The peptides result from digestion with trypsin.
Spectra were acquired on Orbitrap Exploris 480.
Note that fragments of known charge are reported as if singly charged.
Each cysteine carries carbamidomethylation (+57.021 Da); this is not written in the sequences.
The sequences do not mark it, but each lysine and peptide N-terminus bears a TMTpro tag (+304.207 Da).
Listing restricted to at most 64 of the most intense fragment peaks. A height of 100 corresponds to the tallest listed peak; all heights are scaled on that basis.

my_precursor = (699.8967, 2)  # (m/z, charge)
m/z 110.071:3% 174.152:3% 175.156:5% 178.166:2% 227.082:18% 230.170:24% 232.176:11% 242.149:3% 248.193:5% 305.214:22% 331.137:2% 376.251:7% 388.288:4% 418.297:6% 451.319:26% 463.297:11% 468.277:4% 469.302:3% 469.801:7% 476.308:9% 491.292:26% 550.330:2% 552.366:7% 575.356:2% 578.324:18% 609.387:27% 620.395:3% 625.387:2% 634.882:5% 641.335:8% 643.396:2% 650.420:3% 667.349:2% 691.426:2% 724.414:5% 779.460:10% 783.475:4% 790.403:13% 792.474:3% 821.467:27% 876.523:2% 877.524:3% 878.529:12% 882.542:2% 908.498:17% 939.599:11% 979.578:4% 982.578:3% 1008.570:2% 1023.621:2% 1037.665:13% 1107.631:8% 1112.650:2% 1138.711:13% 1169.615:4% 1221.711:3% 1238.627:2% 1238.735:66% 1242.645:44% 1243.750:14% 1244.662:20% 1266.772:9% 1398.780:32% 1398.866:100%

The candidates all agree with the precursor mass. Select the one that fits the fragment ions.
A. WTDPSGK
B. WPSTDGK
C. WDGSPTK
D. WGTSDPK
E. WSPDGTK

E
Totals of matched b and y ions: 3 for A, 4 for B, 4 for C, 3 for D and 9 for E.

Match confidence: 99%
Marked peaks: 451.319: y1, 552.366: y2, 609.387: y3, 724.414: y4, 821.467: y5, 908.498: y6, 491.292: b1, 578.324: b2, 790.403: b4, 463.297: a1, 550.330: a2, 1398.780: prec, 305.214: intact tag